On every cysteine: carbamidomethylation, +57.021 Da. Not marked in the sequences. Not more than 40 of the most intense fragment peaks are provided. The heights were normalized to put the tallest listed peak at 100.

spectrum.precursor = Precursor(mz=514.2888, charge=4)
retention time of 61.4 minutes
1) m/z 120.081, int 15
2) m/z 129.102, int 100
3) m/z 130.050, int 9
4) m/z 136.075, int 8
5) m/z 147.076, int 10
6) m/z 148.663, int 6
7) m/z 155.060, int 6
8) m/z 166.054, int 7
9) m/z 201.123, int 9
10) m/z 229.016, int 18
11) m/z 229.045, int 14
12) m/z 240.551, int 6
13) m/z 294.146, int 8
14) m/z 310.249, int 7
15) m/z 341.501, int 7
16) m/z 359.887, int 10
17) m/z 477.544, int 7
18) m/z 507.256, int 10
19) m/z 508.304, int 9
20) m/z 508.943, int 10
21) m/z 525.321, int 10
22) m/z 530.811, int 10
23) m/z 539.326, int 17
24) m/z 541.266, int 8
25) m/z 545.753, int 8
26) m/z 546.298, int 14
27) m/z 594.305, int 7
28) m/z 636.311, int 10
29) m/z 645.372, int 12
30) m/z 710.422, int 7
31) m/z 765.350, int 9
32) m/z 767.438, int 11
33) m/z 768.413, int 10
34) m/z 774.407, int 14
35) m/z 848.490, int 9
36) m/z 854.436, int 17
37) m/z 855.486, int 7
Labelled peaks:
166.05  y1
294.15  y2
507.26  y5
636.31  y6
765.35  y7
539.33  b10++
359.89  b10+++
530.81  b10-NH3++
Rank 1: KTVEIKAIGHVIEEGGVKM(ox)
Est. probability: 0.90
PTMs: oxidation on M19
Formula: C90H156N24O28S
Theoretical neutral mass: 2053.1242 Da
Error: +0.9 ppm
Protein match: Neuronal-specific septin-3 (SEPTIN3, Q9UH03)
Protein positions: 101-119
Organism: Homo sapiens
Neutral mass: 2053.126 Da

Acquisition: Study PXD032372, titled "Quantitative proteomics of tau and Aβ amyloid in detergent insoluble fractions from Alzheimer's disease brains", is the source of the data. The sample is from Homo sapiens. Conditions of this sample: material: frontal cortex; clinical group: Alzheimer's disease. Enzyme used for proteolysis: Lys-N. Acquisition: HCD on Orbitrap Eclipse.